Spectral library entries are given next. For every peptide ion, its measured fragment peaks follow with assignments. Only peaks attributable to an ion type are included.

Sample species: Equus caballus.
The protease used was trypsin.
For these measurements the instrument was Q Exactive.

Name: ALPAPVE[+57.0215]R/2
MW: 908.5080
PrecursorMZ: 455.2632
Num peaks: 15
112.087 67 imm. R-NH3
157.134 493 a2+
158.093 53 y1-NH3+
175.119 327 y1+
185.129 96 b2+
279.156 441 y4++
344.157 60 y2-NH3+
361.183 70 y2+
363.201 55 y6++
383.194 50 internal-PVE[+57.0215]
460.252 152 y3+
540.279 96 y4-NH3+
557.305 999 y4+
628.343 242 y5+
725.395 447 y6+
ID confidence: fairly high, 90%

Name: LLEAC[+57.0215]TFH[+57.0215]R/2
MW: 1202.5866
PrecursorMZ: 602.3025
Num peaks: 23
102.056 138 imm. E
110.072 227 imm. H
112.087 88 imm. R-NH3
120.081 152 imm. F
133.043 165 imm. C(cam)
158.093 116 y1-NH3+
175.119 593 y1+
199.181 999 a2+
215.140 208 internal-LE-CO
227.176 398 b2+
243.135 139 internal-LE
352.173 120 y2-NH3+
369.201 120 y2+
389.177 78 y5++
424.696 91 y6++
480.214 65 y7-H2O++
516.268 115 y3+
617.320 209 y4+
777.347 221 y5+
848.384 422 y6+
959.412 87 y7-H2O+
977.427 478 y7+
1090.509 101 y8+
ID confidence: fairly high, 90%